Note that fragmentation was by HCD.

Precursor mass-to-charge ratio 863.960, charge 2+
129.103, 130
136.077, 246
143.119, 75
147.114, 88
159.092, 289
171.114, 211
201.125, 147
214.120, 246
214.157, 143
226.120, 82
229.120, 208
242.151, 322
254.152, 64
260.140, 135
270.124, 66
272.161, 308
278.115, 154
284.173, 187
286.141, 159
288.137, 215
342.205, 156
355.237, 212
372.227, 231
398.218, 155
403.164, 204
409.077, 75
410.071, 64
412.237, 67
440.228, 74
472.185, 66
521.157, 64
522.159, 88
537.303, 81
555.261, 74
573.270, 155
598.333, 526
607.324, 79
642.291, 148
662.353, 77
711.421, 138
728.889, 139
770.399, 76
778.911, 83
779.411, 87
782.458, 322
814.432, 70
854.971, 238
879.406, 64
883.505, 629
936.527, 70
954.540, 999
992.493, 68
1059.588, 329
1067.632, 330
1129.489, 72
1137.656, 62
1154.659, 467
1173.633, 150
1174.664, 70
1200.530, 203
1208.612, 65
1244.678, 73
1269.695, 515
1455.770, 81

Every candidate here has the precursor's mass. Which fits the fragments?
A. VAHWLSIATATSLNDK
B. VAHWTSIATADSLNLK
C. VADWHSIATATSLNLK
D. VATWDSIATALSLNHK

VATWDSIATALSLNHK, option D. A count of matched b and y ions gives 5 for A, 4 for B, 5 for C and 17 for D.

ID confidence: probable, 90%
Assignments:
147.114  y1+
284.173  y2+
398.218  y3+
598.333  y5+
711.421  y6+
782.458  y7+
883.505  y8+
954.540  y9+
1067.632  y10+
1154.659  y11+
1269.695  y12+
1455.770  y13+
778.911  y14++
814.432  y15++
171.114  b2+
272.161  b3+
573.270  b5+
129.103  y1-H2O+
936.527  y9-H2O+
770.399  y14-NH3++
254.152  b3-H2O+
440.228  b4-H2O+
555.261  b5-H2O+
642.291  b6-H2O+
143.119  a2+
201.125  SI internal
260.140  TW-CO internal
270.124  TW-H2O internal
288.137  TW internal
403.164  TWD internal
159.092  immonium W
779.411  y14++ M+1